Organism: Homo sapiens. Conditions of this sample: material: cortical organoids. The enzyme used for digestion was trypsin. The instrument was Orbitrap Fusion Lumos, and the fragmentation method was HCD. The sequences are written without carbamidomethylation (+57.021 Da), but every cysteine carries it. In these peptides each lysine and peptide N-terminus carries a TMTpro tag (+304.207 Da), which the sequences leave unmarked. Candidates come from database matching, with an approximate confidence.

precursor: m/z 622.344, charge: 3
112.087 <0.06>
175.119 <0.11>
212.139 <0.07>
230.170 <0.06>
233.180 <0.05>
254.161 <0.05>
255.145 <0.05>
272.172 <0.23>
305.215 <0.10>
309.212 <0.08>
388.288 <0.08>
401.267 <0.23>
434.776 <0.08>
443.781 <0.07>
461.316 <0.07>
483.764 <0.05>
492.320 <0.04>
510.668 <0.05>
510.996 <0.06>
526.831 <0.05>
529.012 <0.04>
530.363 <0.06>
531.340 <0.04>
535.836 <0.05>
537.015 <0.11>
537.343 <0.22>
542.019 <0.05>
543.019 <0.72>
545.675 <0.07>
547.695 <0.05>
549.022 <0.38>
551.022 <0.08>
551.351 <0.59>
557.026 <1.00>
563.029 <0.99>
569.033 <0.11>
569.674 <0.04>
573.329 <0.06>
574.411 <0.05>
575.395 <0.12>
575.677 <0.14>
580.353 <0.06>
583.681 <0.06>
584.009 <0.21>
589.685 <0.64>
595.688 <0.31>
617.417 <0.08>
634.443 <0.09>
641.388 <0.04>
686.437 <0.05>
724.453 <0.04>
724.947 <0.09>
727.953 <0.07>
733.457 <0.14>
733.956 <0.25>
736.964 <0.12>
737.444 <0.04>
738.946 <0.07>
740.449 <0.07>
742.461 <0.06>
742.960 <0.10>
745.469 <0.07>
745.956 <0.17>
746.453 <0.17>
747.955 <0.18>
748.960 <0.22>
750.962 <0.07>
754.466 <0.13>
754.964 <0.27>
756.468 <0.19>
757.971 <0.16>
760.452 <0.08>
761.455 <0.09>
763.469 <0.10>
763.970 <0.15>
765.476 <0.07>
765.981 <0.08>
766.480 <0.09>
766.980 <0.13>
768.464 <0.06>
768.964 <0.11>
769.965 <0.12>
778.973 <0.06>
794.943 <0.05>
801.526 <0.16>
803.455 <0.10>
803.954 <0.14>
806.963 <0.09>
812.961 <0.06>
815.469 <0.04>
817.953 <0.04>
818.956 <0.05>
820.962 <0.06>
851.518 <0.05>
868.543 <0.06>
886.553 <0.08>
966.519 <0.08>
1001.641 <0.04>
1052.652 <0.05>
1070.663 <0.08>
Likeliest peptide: RRS(ph)LS(ph)PKPR
How sure: fairly high
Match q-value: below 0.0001
From protein: Serine/threonine-protein kinase PRP4 homolog (PRP4K, Q13523)
Residues: 352-360
Species: Homo sapiens
Residues whose order the peaks leave open: S3-S5, P6-K7
Peak annotations:
  175.119 y1+ +R
  272.172 y2+ +P
  801.526 y4+ +PK
  401.267 y4++
  461.316 b1+ +R
  617.417 b2+ +R
  309.212 b2++
  254.161 y2-H2O+
  255.145 y2-NH3+
  492.320 y6-H3PO4++
  686.437 b3-H3PO4+
  966.519 b5-H3PO4+
  483.764 b5-H3PO4++
  589.685 precursor-H3PO4+++
  112.087 imm. R-NH3
  305.215 whole tag